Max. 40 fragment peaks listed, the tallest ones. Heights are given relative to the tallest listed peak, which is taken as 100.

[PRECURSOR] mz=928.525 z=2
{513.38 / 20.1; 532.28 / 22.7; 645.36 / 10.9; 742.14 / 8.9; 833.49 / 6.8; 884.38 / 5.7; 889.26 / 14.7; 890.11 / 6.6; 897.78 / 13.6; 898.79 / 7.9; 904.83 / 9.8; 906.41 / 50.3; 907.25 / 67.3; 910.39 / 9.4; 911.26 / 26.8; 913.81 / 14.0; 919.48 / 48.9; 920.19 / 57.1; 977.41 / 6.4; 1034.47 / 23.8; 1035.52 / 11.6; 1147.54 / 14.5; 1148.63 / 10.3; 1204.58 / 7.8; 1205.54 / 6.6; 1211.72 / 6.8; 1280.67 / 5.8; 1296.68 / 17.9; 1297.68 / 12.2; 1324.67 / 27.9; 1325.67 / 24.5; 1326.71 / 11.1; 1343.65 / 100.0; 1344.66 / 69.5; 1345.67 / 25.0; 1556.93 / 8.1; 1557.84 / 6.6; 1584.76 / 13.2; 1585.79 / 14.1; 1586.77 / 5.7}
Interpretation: ATLARPVLGGSSTLPYPR
Probability: 0.99
Mods: none
Elemental formula: C83H138N24O24
Calculated mass: 1855.0316 Da
Intensity explained: 50%
Marked peaks:
b5+ 513.38
y4+ 532.28
y5+ 645.36
precursor-H2O++ 919.48
y9+ 977.41
y10+ 1034.47
y10+ M+1 1035.52
y11+ 1147.54
y11+ M+1 1148.63
b13+ 1211.72
a14+ 1296.68
b14+ 1324.67
y13+ 1343.65
y13+ M+1 1344.66
b16+ 1584.76
b16+ M+1 1585.79

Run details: Species sampled: Lathyrus oleraceus. Sample conditions: strain: k-8274 (cv. Vendevil, highly responsive); material: root; treatment: Rhizobium leguminosarum bv. viciae RCAM 1026 + arbuscular mycorrhizal fungi; time: 4 weeks growth; medium: non-sterile soil. Digested with trypsin. Fragment spectra were generated by CID and measured on LTQ Orbitrap. Fragment masses are of low resolution, good to about 0.5 m/z.